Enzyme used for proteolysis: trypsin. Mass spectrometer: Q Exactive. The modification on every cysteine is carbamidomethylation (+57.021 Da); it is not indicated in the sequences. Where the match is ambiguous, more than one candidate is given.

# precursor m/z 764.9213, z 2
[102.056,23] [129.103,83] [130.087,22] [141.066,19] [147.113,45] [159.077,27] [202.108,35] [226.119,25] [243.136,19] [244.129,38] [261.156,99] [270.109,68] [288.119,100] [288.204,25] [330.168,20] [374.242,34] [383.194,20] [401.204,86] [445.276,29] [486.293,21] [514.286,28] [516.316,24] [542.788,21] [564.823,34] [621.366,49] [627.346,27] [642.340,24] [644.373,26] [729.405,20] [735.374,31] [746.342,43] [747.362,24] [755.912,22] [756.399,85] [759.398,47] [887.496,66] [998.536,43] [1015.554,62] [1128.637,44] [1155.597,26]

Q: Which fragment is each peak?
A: 147.113 -> y1, 261.156 -> y2, 374.242 -> y3, 445.276 -> y4, 516.316 -> y5, 644.373 -> y6, 759.398 -> y7, 887.496 -> y8, 1015.554 -> y9, 1128.637 -> y10, 564.823 -> y10 2+, 621.366 -> y11 2+, 729.405 -> y13 2+, 159.077 -> b2, 288.119 -> b3, 401.204 -> b4, 514.286 -> b5, 642.340 -> b6, 542.788 -> b10 2+, 1155.597 -> b11, 129.103 -> y1-H2O, 130.087 -> y1-NH3, 244.129 -> y2-NH3, 627.346 -> y6-NH3, 998.536 -> y9-NH3, 141.066 -> b2-H2O, 270.109 -> b3-H2O, 383.194 -> b4-H2O, 486.293 -> a5, 755.912 -> parent-H2O 2+, 756.399 -> parent-NH3 2+, 243.136 -> internal EL, 330.168 -> internal SEL, 102.056 -> imm. E

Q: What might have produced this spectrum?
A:
* ASELLQKDQAALNK: 0.99

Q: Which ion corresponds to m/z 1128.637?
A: The ion y10 accounts for m/z 1128.637: the last 10 residues (LQKDQAALNK), charge 1+.

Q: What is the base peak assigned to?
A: Ion b3 is the peak at m/z 288.119: the first 3 residues (ASE), charge 1+.

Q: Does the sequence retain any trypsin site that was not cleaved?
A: 1 found, after K7.